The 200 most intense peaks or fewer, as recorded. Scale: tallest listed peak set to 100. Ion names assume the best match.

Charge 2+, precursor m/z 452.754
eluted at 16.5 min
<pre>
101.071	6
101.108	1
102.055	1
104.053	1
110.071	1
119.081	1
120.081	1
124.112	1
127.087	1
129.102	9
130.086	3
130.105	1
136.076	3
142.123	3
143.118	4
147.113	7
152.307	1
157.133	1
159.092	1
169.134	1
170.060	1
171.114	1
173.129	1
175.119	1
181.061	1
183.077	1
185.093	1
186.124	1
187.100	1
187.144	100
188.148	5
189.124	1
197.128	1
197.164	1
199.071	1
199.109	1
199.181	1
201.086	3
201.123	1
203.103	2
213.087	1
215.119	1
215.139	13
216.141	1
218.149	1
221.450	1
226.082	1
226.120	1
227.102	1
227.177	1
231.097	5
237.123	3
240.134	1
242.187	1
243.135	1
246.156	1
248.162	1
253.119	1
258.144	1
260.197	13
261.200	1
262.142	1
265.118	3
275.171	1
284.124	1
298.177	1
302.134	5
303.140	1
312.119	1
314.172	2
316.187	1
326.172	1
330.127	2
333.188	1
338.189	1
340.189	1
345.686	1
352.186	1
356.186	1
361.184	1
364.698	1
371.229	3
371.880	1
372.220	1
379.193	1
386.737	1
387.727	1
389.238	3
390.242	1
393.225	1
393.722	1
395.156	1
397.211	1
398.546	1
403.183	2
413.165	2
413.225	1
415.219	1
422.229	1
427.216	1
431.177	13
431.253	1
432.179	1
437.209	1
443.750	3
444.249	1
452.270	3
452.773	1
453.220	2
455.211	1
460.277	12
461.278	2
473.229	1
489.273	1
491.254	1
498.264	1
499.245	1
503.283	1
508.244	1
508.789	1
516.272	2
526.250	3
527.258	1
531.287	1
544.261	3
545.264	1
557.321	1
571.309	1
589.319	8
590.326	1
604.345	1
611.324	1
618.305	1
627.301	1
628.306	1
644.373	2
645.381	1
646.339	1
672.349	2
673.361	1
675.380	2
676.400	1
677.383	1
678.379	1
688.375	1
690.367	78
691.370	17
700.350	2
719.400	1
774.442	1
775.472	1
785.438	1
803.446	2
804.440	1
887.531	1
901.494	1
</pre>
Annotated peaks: 101.108 -> K immonium; 102.055 -> E immonium; 129.102 -> y1-H2O; 130.086 -> y1-NH3; 130.105 -> y1-H2O iso1; 147.113 -> y1; 183.077 -> EA-H2O internal; 187.144 -> a2; 188.148 -> a2 iso1; 197.128 -> b2-H2O; 201.086 -> EA internal; 203.103 -> TE-CO internal; 213.087 -> TE-H2O internal; 215.139 -> b2; 216.141 -> b2 iso1; 231.097 -> TE internal; 242.187 -> y2-H2O; 243.135 -> EL internal; 260.197 -> y2; 261.200 -> y2 iso1; 284.124 -> TEA-H2O internal; 298.177 -> b3-H2O; 302.134 -> TEA internal; 303.140 -> TEA internal iso1; 312.119 -> EAE-H2O internal; 314.172 -> AEL internal; 316.187 -> b3; 330.127 -> EAE internal; 345.686 -> y6 2+; 371.229 -> y3-H2O; 389.238 -> y3; 390.242 -> y3 iso1; 393.225 -> y7-H2O 2+; 415.219 -> ITEA internal; 427.216 -> b4-H2O; 431.177 -> TEAE internal; 432.179 -> TEAE internal iso1; 443.750 -> parent-H2O 2+; 444.249 -> parent-H2O 2+ iso1; 460.277 -> y4; 461.278 -> y4 iso1; 516.272 -> b5; 571.309 -> y5-H2O; 589.319 -> y5; 590.326 -> y5 iso1; 627.301 -> b6-H2O; 628.306 -> b6-H2O iso1; 690.367 -> y6; 691.370 -> y6 iso1; 785.438 -> y7-H2O; 803.446 -> y7
Likeliest peptide: TITEAELK (very high)
Mods: none
Elemental formula: C39H69N9O15
Bond coverage: 7 of 7
Observed mass: 903.493 Da
Stretches of unproven order: none

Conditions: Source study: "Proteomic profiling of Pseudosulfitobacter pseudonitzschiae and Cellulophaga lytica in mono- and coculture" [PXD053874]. Species in the dataset: Cellulophaga lytica and Pseudosulfitobacter pseudonitzschiae. Peptides were produced with trypsin as the protease. Fragment spectra were generated by HCD and measured on Orbitrap Exploris 480.